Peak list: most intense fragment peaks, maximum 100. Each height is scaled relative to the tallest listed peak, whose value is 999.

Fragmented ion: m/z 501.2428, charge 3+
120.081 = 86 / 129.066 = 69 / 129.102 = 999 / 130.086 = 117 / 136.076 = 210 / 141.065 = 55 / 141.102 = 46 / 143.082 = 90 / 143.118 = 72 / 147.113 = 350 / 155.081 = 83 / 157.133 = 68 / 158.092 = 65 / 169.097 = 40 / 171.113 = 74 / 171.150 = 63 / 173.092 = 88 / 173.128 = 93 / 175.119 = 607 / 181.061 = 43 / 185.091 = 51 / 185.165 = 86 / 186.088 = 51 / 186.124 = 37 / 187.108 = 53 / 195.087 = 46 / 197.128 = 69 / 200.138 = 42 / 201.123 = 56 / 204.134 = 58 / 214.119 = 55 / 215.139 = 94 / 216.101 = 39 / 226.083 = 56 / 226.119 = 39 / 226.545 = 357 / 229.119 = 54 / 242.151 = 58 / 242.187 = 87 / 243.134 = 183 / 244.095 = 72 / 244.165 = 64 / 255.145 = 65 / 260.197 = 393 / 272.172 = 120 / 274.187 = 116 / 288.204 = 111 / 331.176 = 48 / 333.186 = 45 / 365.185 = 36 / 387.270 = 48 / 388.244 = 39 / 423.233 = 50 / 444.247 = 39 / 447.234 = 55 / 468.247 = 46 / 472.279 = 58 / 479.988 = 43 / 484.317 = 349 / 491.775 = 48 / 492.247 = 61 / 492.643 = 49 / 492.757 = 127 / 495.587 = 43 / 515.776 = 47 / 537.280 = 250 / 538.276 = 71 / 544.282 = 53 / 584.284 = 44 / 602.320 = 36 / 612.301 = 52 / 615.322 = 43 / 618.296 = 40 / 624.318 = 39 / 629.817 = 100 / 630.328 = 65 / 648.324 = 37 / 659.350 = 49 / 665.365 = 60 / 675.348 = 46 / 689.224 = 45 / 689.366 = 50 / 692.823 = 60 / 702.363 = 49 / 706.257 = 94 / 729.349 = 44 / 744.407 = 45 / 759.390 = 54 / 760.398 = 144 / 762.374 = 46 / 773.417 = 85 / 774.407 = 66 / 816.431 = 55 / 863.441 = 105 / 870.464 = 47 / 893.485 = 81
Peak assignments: 120.08 (imm. F), 158.09 (y1-NH3+), 175.12 (y1+), 216.10 (a2+), 226.08 (b2-H2O+), 244.10 (b2+), 333.19 (y5++), 423.23 (y3+), 515.78 (y8++), 537.28 (y4+), 629.82 (y11++), 665.37 (y5+), 706.26 (b7-H2O+), 893.49 (y7+)
ID: ENGGNHDIKNFTR
How sure: 99%
Theoretical neutral mass: 1500.7070 Da
Matched intensity: 18%
Bond coverage: 7 of 12
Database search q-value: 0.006
Neutral mass: 1500.707 Da

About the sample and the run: Proteins run on SDS-PAGE (short or long migration), excised from a single band, with or without cysteine reduction/alkylation, trypsin digestion; Orbitrap Exploris 480 data-dependent acquisition. Proteins were digested with trypsin. Mass spectrometer: Orbitrap Exploris 480. Fragmentation method: HCD.